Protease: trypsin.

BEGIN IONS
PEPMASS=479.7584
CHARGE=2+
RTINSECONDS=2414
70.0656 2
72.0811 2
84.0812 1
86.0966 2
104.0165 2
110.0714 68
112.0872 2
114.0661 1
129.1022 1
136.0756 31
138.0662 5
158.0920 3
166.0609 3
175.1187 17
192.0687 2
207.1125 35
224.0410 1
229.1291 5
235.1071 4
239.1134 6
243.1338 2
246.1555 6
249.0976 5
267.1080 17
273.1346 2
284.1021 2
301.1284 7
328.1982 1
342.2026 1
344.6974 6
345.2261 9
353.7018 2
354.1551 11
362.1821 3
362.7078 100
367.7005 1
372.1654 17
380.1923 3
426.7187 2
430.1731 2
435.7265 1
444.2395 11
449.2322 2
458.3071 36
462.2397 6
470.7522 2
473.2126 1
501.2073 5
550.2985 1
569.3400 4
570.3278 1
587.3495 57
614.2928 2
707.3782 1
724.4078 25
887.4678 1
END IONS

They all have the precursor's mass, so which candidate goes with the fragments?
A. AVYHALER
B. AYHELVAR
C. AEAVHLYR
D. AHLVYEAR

AYHELVAR, labeled B. b and y ion matches: 3 for A, 13 for B, 3 for C and 4 for D.

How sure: firm, 99%
What each peak is: y1 at 175.12, y2 at 246.16, y3 at 345.23, y4 at 458.31, y5 at 587.35, y6 at 724.41, y6 2+ at 362.71, y7 at 887.47, y7 2+ at 444.24, b2 at 235.11, b3 at 372.17, b4 at 501.21, b5 at 614.29, y1-NH3 at 158.09, y2-NH3 at 229.13, y3-NH3 at 328.20, y5-H2O at 569.34, y5-NH3 at 570.33, y6-NH3 at 707.38, y6-H2O 2+ at 353.70, y7-NH3 2+ at 435.73, b3-H2O at 354.16, a2 at 207.11, a4 at 473.21, p-H2O 2+ at 470.75, internal HE-CO at 239.11, internal EL at 243.13, internal HE-H2O at 249.10, internal HE at 267.11, internal YH-CO at 273.13, internal YH at 301.13, internal ELV at 342.20, internal HEL-H2O at 362.18, internal HEL at 380.19, internal YHE at 430.17, immonium V at 72.08, immonium L/I at 86.10, immonium H at 110.07, immonium R-NH3 at 112.09, immonium Y at 136.08